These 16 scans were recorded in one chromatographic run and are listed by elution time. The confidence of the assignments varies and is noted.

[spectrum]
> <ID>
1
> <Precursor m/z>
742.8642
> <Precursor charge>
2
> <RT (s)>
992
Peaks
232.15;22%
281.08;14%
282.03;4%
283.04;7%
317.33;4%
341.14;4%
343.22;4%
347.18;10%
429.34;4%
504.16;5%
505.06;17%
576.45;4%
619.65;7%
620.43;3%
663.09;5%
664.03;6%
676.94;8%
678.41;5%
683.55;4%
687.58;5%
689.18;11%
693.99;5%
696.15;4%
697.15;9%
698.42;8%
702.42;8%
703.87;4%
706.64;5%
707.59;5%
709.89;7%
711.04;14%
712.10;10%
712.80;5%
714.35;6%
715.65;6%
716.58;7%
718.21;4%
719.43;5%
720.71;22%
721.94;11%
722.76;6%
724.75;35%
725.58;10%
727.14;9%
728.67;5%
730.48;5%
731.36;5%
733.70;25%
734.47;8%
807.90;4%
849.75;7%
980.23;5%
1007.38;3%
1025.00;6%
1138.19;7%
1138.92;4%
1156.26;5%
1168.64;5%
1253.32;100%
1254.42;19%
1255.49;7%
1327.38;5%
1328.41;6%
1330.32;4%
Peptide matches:
#1 [TMT6plex]-SSTATTSC[Carbamidomethyl]IN[Deamidated]GR | 0.99
Elemental formula: C55[13C]4H102N17[15N]O24S
Protein's organism: Homo sapiens
Marked peaks:
mz,ion
232.15,y2
347.18,y3
980.23,y9
505.06,b3
1138.19,b9
1253.32,b10
689.18,y6-H2O
1007.38,b8-H2O
733.70,prec-H2O 2+
1254.42,b10 iso1

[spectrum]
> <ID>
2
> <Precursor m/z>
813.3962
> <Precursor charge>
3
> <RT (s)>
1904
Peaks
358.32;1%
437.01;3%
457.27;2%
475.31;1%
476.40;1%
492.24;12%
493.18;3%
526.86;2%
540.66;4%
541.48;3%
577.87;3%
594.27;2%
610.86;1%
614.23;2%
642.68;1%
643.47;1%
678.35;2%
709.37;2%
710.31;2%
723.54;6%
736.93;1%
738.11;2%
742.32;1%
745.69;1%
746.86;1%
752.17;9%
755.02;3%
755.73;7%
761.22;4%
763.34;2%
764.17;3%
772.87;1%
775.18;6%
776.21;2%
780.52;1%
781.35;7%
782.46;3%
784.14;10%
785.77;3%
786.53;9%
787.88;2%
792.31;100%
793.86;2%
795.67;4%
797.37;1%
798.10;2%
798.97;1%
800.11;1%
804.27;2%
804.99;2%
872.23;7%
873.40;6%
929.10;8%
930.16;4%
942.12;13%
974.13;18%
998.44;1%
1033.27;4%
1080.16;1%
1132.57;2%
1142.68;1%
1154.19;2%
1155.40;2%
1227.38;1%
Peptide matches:
#1 [TMT6plex]-RGPP[Oxidation]GAP[Oxidation]GEM[Oxidation]GPQGPPGEP[Oxidation]GFR | 0.45
#2 [TMT6plex]-RGP[Oxidation]PGAP[Oxidation]GEM[Oxidation]GPQGPPGEP[Oxidation]GFR | 0.10
#3 [TMT6plex]-RGP[Oxidation]P[Oxidation]GAPGEM[Oxidation]GPQGPPGEP[Oxidation]GFR | 0.10
Marked peaks for the leading candidate:
mz,ion
492.24,y4
775.18,y7
872.23,y8
577.87,y11 2+
781.35,b6
540.66,b9 2+
784.14,b14 2+
974.13,b18 2+
493.18,y4 iso1
776.21,y7 iso1
782.46,b6 iso1

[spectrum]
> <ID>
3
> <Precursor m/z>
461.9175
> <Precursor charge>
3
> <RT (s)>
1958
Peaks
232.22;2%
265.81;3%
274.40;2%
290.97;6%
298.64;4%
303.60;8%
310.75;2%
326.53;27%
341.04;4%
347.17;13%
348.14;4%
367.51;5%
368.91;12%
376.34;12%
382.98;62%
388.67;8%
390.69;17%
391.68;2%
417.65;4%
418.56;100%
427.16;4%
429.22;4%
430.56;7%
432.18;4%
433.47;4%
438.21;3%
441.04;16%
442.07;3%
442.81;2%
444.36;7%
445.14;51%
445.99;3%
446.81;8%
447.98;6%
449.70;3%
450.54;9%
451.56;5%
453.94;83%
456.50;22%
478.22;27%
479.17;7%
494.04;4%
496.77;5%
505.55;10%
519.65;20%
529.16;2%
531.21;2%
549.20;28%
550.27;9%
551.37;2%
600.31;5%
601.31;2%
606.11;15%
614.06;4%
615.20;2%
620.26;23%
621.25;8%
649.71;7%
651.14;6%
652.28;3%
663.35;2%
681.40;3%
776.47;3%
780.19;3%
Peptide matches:
#1 [TMT6plex]-HAAAALAAMN[Deamidated]GR | 0.95
Elemental formula: C55[13C]4H99N18[15N]O17S
Protein's organism: Homo sapiens
Marked peaks:
mz,ion
232.22,y2
347.17,y3
478.22,y4
549.20,y5
620.26,y6
326.53,b5 2+
382.98,b6 2+
418.56,b7 2+
453.94,b8 2+
519.65,b9 2+
479.17,y4 iso1
550.27,y5 iso1
621.25,y6 iso1

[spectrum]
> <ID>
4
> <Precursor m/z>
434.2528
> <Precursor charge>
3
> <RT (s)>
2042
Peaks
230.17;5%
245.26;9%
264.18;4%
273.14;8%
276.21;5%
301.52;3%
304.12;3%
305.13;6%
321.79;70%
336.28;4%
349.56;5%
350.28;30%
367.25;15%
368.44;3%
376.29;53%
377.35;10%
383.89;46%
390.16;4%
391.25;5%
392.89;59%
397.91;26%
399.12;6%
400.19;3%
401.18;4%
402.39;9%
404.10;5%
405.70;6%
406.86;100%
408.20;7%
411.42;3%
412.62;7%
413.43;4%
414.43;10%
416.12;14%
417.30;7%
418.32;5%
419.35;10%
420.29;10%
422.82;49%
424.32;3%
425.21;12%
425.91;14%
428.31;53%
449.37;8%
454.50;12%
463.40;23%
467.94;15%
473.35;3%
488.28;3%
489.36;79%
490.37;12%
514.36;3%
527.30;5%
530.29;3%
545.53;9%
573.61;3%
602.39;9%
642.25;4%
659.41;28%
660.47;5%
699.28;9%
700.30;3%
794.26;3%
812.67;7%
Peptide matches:
#1 [TMT6plex]-HC[Carbamidomethyl]N[Deamidated]GILK[TMT6plex] | 0.99
Elemental formula: C51[13C]8H99N13[15N]2O15S
Protein's organism: Homo sapiens
Marked peaks:
mz,ion
376.29,y1
489.36,y2
245.26,y2 2+
602.39,y3
659.41,y4
467.94,y6 2+
367.25,b1
527.30,b2
264.18,b2 2+
642.25,b3
321.79,b3 2+
699.28,b4
350.28,b4 2+
406.86,b5 2+
463.40,b6 2+
397.91,b5-H2O 2+
428.31,prec-H2O 3+
368.44,b1 iso1
377.35,y1 iso1
490.37,y2 iso1
660.47,y4 iso1
700.30,b4 iso1

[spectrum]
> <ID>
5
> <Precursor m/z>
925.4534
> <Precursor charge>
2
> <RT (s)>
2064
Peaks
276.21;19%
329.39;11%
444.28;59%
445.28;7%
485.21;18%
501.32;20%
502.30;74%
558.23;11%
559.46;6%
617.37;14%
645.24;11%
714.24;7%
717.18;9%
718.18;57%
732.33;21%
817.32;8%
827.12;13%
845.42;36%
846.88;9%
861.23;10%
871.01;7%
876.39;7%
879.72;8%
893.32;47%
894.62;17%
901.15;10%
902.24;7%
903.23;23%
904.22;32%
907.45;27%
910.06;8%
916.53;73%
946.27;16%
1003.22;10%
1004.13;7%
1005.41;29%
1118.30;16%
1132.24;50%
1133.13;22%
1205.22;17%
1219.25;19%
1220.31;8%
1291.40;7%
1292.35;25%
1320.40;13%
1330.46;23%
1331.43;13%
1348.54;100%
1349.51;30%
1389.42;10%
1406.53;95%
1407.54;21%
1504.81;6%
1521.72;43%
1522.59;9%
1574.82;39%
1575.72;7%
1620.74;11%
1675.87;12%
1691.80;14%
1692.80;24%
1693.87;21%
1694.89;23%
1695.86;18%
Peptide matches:
#1 [TMT6plex]-VDNSSLTGESEPQ[Deamidated]TR | 0.98
Elemental formula: C72[13C]4H125N20[15N]O32
Marked peaks:
mz,ion
276.21,y2
502.30,y4
718.18,y6
904.22,y8
1005.41,y9
1118.30,y10
1292.35,y12
1406.53,y13
1521.72,y14
329.39,b1
444.28,b2
558.23,b3
645.24,b4
732.33,b5
845.42,b6
946.27,b7
1132.24,b9
1348.54,b11
1574.82,b13
1675.87,b14
485.21,y4-NH3
1504.81,y14-NH3
714.24,b5-H2O
1330.46,b11-H2O
617.37,a4
817.32,a6
916.53,prec-H2O 2+
445.28,b2 iso1
1133.13,b9 iso1
1331.43,b11-H2O iso1
1349.51,b11 iso1
1407.54,y13 iso1
1522.59,y14 iso1
1575.72,b13 iso1

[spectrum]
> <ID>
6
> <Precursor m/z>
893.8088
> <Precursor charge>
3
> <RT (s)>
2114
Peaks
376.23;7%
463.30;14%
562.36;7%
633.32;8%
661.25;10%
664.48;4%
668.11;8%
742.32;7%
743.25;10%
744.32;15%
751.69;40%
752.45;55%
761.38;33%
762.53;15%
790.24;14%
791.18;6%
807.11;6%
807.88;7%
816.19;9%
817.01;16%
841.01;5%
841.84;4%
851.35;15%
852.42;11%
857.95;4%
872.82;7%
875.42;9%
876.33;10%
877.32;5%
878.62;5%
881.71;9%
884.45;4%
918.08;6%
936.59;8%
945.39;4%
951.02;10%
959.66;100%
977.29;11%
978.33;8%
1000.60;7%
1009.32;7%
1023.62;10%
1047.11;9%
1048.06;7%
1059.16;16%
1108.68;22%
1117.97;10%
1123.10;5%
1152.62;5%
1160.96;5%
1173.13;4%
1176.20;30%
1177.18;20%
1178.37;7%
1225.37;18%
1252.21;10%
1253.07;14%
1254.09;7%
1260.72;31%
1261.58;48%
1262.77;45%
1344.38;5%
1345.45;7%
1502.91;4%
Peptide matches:
#1 [TMT6plex]-SQSEEQEEPAK[TMT6plex]TDQAVSK[TMT6plex] isolated at M+1 | 0.98
Elemental formula: C104[13C]12H191N26[15N]3O42
Protein's organism: Homo sapiens
Marked peaks:
mz,ion
376.23,y1
463.30,y2
562.36,y3
633.32,y4
761.38,y5
876.33,y6
977.29,y7
1502.91,y10
752.45,y10 2+
816.19,y11 2+
945.39,y13 2+
1009.32,y14 2+
1117.97,y16 2+
661.25,b4
790.24,b5
1344.38,b10
851.35,b11 2+
959.66,b13 2+
1023.62,b14 2+
1059.16,b15 2+
744.32,y5-NH3
1000.60,y14-H2O 2+
1108.68,b16 2+ or y16-H2O 2+
762.53,y5 iso1
791.18,b5 iso1
877.32,y6 iso1
978.33,y7 iso1

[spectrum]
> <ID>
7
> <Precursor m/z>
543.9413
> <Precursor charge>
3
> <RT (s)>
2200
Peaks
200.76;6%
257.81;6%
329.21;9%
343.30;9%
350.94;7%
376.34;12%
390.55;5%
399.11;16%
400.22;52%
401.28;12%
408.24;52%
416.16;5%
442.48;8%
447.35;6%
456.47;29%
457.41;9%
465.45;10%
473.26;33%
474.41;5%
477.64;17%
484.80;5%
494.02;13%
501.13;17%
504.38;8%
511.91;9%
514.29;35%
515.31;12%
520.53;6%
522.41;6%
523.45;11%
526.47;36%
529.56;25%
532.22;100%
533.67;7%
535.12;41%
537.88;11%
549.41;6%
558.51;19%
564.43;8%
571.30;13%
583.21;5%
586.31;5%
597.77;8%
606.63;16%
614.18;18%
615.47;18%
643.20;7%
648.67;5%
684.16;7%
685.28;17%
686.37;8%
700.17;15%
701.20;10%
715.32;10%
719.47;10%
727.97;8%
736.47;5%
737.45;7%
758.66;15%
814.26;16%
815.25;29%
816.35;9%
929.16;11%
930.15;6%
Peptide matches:
#1 [TMT6plex]-LLDNEDGENPQR isolated at M+1 | 0.99
Elemental formula: C64[13C]4H110N19[15N]O26
Protein's organism: Homo sapiens
Marked peaks:
mz,ion
400.22,y3
200.76,y3 2+
514.29,y4
257.81,y4 2+
643.20,y5
700.17,y6
815.25,y7
408.24,y7 2+
529.56,y9 2+
571.30,b3
685.28,b4
814.26,b5
465.45,b6 2+
494.02,b7 2+
558.51,b8 2+
615.47,b9 2+
727.97,b11 2+
484.80,b7-H2O 2+
549.41,b8-H2O 2+
343.30,b1 or b4 2+
537.88,prec-H2O 3+
401.28,y3 iso1
515.31,y4 iso1
686.37,b4 iso1
816.35,y7 iso1

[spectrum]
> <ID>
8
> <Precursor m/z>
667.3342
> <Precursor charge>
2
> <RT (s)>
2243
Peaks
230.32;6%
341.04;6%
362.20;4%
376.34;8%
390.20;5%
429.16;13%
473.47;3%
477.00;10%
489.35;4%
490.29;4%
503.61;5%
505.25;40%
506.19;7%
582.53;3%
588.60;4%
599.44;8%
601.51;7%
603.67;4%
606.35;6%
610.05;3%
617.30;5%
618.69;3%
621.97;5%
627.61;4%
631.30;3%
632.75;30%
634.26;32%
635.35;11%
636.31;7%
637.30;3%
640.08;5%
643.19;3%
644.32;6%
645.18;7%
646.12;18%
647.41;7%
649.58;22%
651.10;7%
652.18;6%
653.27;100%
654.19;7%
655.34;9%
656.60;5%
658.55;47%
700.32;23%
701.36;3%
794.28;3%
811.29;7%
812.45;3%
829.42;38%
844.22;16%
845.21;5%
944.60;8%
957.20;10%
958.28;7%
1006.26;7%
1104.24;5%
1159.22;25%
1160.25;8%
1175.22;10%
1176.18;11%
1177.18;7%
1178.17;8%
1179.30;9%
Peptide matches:
#1 [TMT6plex]-C[Carbamidomethyl]DEPILSN[Deamidated]R | 0.80
Marked peaks:
mz,ion
490.29,y4
700.32,y6
829.42,y7
944.60,y8
390.20,b1
505.25,b2
634.26,b3
844.22,b5
957.20,b6
811.29,y7-H2O
362.20,a1
477.00,a2
606.35,a3
658.55,prec-H2O 2+
506.19,b2 iso1
635.35,b3 iso1
701.36,y6 iso1
845.21,b5 iso1
958.28,b6 iso1

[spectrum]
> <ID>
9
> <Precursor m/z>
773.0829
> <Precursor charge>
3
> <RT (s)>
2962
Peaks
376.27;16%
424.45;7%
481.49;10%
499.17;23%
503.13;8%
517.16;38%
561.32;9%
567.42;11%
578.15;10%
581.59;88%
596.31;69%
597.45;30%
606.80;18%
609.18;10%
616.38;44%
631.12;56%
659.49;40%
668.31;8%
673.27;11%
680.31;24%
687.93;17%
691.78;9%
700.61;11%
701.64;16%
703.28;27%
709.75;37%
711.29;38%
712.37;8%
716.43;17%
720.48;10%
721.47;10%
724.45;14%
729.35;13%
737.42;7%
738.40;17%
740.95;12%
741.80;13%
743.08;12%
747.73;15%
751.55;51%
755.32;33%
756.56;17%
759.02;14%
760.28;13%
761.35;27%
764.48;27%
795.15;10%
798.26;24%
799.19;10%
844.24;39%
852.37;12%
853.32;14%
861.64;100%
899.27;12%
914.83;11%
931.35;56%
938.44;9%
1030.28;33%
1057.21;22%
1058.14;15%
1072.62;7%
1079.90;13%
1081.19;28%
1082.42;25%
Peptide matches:
#1 [TMT6plex]-MK[TMT6plex]ENAEVGTTSN[Deamidated]GYK[TMT6plex] | 0.99
Elemental formula: C91[13C]12H168N21[15N]3O33S
Protein's organism: Homo sapiens
Marked peaks:
mz,ion
376.27,y1
596.31,y3
711.29,y4
798.26,y5
899.27,y6
424.45,b3 2+
517.16,b5 2+
581.59,b6 2+
631.12,b7 2+
659.49,b8 2+
709.75,b9 2+
760.28,b10 2+
861.64,b12 2+
751.55,b10-H2O 2+
597.45,y3 iso1
712.37,y4 iso1
799.19,y5 iso1

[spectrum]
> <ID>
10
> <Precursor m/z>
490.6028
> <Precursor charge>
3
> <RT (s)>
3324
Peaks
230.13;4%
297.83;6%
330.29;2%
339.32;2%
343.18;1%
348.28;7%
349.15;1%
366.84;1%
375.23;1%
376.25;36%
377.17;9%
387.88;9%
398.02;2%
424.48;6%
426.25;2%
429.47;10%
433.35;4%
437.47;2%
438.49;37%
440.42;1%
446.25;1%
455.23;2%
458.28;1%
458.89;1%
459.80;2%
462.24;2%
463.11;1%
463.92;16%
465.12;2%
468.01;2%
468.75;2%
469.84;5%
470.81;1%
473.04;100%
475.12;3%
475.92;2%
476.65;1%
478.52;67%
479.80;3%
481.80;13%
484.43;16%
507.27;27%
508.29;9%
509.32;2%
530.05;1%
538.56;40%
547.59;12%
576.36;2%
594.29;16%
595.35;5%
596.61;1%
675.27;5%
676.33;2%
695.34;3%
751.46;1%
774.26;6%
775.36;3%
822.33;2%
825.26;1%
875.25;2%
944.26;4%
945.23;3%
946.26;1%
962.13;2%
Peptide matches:
#1 [TMT6plex]-C[Carbamidomethyl]GVEVTSMK[TMT6plex] isolated at M+1 | 0.99
Elemental formula: C56[13C]8H111N13[15N]2O19S2
Protein's organism: Homo sapiens
Marked peaks:
mz,ion
376.25,y1
507.27,y2
594.29,y3
297.83,y3 2+
695.34,y4
348.28,y4 2+
675.27,b4
774.26,b5
387.88,b5 2+
438.49,b6 2+
481.80,b7 2+
547.59,b8 2+
429.47,b6-H2O 2+
473.04,b7-H2O 2+
538.56,b8-H2O 2+
484.43,prec-H2O 3+
377.17,y1 iso1
508.29,y2 iso1
595.35,y3 iso1
676.33,b4 iso1
775.36,b5 iso1

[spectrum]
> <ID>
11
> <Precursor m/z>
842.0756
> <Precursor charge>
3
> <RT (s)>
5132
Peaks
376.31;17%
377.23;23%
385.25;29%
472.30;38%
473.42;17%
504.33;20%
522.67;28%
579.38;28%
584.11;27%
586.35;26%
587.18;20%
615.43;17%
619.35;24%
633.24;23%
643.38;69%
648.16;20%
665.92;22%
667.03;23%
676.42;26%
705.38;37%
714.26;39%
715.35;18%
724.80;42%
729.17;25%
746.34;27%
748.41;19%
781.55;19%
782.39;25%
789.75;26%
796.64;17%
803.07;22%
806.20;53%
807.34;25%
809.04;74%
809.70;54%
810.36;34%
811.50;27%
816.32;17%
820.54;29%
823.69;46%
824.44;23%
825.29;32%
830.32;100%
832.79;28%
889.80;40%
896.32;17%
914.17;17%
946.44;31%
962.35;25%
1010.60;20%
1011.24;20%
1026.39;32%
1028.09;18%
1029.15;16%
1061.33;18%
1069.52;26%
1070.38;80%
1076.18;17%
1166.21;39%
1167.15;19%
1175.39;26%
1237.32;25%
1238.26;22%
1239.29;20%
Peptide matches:
#1 [TMT6plex]-FPSTGSC[Carbamidomethyl]AEAGGGSNSLQNSPIR isolated at M+1 | 0.99
Elemental formula: C101[13C]4H168N31[15N]O38S
Protein's organism: Homo sapiens
Marked peaks:
mz,ion
385.25,y3
472.30,y4
586.35,y5
714.26,y6
615.43,y12 2+
377.23,b1
806.20,b6
1237.32,b10
676.42,b12 2+
748.41,b14 2+
1026.39,b19 2+
1070.38,b20 2+
896.32,y8-H2O or b17-H2O 2+
1166.21,b22-H2O 2+ or b9
715.35,y6 iso1
807.34,b6 iso1
1238.26,b10 iso1

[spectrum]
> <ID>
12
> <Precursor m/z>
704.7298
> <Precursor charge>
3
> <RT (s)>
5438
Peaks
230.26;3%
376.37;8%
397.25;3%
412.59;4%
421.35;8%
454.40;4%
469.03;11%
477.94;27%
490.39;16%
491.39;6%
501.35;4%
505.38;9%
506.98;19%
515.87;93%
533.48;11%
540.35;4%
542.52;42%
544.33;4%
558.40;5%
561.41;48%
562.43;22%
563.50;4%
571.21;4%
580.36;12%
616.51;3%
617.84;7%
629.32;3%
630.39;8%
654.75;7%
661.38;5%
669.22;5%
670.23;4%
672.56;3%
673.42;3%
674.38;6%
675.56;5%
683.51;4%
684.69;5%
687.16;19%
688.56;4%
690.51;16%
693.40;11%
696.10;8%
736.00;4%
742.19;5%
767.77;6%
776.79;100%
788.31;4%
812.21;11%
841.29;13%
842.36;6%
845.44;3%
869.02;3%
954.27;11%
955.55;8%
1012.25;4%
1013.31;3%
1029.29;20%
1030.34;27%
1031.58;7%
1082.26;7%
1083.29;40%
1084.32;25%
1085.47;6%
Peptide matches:
#1 [TMT6plex]-VTAQ[Deamidated]GPGLEPSGNIANK[TMT6plex] | 0.95
Elemental formula: C86[13C]8H156N22[15N]2O30
Protein's organism: Homo sapiens
Marked peaks:
mz,ion
490.39,y2
561.41,y3
674.38,y4
788.31,y5
845.44,y6
1029.29,y8
687.16,b5
841.29,b7
421.35,b7 2+
954.27,b8
477.94,b8 2+
1083.29,b9
542.52,b9 2+
776.79,b14 2+
812.21,b15 2+
669.22,b5-H2O
491.39,y2 iso1
562.43,y3 iso1
842.36,b7 iso1
1084.32,b9 iso1

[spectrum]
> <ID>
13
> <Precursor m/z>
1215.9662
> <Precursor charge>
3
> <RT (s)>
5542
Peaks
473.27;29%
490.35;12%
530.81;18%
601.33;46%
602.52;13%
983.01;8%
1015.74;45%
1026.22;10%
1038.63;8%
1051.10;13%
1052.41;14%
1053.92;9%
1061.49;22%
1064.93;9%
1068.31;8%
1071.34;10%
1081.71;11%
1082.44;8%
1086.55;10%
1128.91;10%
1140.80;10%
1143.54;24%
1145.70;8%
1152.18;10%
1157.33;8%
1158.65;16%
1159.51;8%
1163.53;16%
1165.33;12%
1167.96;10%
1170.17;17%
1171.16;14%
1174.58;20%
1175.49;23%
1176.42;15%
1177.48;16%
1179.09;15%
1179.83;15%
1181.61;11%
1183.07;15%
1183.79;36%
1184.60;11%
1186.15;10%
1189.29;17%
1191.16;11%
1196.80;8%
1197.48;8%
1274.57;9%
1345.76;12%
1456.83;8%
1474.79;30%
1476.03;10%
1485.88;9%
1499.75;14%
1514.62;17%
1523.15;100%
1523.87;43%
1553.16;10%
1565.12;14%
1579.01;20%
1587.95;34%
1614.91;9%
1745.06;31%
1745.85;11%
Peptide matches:
#1 [TMT6plex]-ATAQPPTETGESSQAEENIEAVDETK[TMT6plex]PK[TMT6plex] isolated at M+1 | 0.85
Elemental formula: C146[13C]12H257N36[15N]3O58
Protein's organism: Homo sapiens
Marked peaks:
mz,ion
530.81,y5 2+
1345.76,y8
1474.79,y9
1587.95,y10
1523.15,y24 2+
601.33,b4
1614.91,b14
1186.15,b21 2+
1456.83,y9-H2O
473.27,y2 or b3
1015.74,y24 3+ or y14 2+
602.52,b4 iso1

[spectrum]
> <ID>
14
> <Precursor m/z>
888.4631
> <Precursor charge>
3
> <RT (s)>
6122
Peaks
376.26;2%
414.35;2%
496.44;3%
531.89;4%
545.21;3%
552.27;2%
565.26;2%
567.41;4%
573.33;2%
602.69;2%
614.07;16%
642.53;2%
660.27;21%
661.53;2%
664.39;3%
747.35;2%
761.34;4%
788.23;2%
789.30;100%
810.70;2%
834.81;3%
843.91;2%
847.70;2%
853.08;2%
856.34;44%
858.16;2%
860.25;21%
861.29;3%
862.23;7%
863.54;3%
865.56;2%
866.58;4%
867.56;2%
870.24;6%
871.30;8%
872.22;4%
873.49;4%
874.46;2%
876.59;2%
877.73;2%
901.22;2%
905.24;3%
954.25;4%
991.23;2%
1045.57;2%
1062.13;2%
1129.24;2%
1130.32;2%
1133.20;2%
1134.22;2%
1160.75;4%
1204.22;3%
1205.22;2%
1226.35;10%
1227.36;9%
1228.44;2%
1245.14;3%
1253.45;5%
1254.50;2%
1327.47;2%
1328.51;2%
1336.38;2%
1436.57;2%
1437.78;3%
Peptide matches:
#1 [TMT6plex]-LTESSDEAAAMTPPEEELK[TMT6plex]R isolated at M+1 | 0.99
Elemental formula: C107[13C]8H190N26[15N]2O41S
Protein's organism: Homo sapiens
Marked peaks:
mz,ion
1226.35,y8
614.07,y8 2+
664.39,y9 2+
660.27,b4
747.35,b5
862.23,b6
1062.13,b8
1133.20,b9
1204.22,b10
871.30,b15-H2O 2+
545.21,a3
1134.22,b9 iso1
1205.22,b10 iso1
1227.36,y8 iso1

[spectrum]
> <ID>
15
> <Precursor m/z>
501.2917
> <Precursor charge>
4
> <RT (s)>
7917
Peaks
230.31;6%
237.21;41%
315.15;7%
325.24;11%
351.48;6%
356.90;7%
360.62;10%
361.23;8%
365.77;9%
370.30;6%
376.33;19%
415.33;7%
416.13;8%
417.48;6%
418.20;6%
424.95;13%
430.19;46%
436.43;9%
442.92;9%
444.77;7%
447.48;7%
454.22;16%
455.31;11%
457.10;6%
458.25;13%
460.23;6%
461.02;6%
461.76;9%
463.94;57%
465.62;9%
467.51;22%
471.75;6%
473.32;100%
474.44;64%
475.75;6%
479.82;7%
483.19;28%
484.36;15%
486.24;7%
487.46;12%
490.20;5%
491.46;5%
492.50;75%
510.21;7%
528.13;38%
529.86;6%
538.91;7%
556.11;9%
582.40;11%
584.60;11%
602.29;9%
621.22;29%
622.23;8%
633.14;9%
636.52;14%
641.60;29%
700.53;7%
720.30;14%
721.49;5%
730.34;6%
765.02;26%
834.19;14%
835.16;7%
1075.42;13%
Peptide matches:
#1 [TMT6plex]-DLYVNIQPVQEPK[TMT6plex] isolated at M+1 | 0.99
Elemental formula: C86[13C]8H151N19[15N]2O26
Protein's organism: Homo sapiens
Marked peaks:
mz,ion
376.33,y1
473.32,y2
237.21,y2 2+
602.29,y3
730.34,y4
365.77,y4 2+
415.33,y5 2+
463.94,y6 2+
528.13,y7 2+
584.60,y8 2+
641.60,y9 2+
458.25,b2
621.22,b3
720.30,b4
834.19,b5
1075.42,b7
636.52,b9 2+
700.53,b10 2+
765.02,b11 2+
430.19,a2
622.23,b3 iso1
721.49,b4 iso1
835.16,b5 iso1

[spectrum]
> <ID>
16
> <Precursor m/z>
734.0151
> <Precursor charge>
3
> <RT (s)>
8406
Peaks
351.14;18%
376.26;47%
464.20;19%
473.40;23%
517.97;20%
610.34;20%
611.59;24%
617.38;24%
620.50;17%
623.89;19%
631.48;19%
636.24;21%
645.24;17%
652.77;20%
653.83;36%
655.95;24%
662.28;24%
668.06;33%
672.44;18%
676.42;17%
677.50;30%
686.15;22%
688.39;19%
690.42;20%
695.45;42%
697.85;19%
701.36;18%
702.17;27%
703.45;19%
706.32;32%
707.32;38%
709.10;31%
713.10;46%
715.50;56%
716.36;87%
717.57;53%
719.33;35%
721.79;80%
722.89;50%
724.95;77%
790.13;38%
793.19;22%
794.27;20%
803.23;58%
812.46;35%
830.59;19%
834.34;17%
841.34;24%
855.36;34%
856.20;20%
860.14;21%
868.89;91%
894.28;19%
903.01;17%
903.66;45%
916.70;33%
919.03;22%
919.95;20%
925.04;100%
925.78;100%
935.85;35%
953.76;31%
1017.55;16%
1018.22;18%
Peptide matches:
#1 [TMT6plex]-MTEAQEDGQSTSELIGQF | 0.90
Elemental formula: C89[13C]4H147N22[15N]O36S
Protein's organism: Homo sapiens
Marked peaks:
mz,ion
351.14,y3
464.20,y4
706.32,y6
894.28,y8
662.28,b4
610.34,b9 2+
653.83,b10 2+
812.46,b13 2+
868.89,b14 2+
925.78,b15 2+
953.76,b16 2+
1018.22,b17 2+
688.39,y6-H2O
695.45,b11-H2O 2+
860.14,b14-H2O 2+

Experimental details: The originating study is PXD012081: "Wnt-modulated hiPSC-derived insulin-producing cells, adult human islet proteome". The biological material was derived from Homo sapiens. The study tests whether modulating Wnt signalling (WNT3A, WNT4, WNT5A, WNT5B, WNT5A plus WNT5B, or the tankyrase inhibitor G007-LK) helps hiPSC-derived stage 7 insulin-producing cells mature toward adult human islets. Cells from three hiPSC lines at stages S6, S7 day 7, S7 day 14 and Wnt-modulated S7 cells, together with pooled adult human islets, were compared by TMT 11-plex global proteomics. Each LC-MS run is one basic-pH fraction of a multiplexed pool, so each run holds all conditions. Experimental condition: run type: fraction series; material: hiPSC-derived pancreatic endocrine cells and adult pancreatic islets (mixed in TMT pool); extract: basic pH reversed-phase peptide fraction. Proteins were digested with trypsin. For these measurements the instrument was Orbitrap Fusion and fragmentation was done by CID. Fragment masses are of low resolution, good to about 0.5 m/z.